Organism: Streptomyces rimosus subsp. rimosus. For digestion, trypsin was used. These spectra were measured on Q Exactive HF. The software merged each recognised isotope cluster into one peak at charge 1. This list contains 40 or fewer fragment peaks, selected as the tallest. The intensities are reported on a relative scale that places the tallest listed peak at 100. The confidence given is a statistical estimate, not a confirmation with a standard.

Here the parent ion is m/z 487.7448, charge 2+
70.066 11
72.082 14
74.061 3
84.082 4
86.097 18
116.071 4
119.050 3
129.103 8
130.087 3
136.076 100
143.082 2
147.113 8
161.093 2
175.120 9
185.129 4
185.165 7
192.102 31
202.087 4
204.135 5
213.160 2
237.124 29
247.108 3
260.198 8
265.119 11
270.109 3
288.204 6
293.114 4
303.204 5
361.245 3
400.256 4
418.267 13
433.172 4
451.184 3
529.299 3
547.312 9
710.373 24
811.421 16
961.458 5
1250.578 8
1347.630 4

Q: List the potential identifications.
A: YTYEGTLK
ID confidence: 0.99
Other contenders: -

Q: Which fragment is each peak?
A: 136.08 (imm(Y)); 237.12 (a2); 710.37 (y6); 86.10 (imm(L/I)); 811.42 (y7); 418.27 (y4); 265.12 (b2); 547.31 (y5); 147.11 (y1); 129.10 (y1-H2O); 260.20 (y2); 293.11 (internal-YE); 84.08 (imm(K-NH3)); 400.26 (y4-H2O); 247.11 (b2-H2O); 529.30 (y5-H2O); 130.09 (y1-NH3); 74.06 (imm(T)); 361.25 (y3); 451.18 (internal-TYEG)

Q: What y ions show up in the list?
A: y1, y2, y3, y4, y5, y6 and y7.

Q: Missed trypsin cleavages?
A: It has none.